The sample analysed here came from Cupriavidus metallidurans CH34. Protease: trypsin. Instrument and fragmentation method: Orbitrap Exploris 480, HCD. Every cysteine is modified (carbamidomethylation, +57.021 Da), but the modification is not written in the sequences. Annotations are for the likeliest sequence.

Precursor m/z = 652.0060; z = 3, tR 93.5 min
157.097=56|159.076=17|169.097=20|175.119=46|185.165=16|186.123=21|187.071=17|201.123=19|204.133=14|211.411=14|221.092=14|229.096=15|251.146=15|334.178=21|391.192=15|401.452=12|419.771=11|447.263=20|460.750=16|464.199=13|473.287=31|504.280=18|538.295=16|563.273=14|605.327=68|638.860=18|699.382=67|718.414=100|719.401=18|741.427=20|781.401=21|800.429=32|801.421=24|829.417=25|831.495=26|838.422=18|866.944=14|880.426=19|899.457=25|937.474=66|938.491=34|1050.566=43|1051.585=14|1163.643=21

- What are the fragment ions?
  157.097  b2
175.119  y1
334.178  int GYL
447.263  int GYLL
473.287  y4
638.860  y11²⁺
699.382  y6
800.429  y7
899.457  y16²⁺
937.474  y8
1050.566  y9
1163.643  y10

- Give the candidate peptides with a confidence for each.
  GVDGEGYLLLHTPEGLQR
How sure: 99%
Alternative assignments: none close

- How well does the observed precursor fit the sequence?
  The error is +0.3 ppm relative to the theoretical m/z of 652.0058.

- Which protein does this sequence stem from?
  biotin--[biotin carboxyl-carrier protein] ligase (birA, Q1LSB7), residues 255 to 272.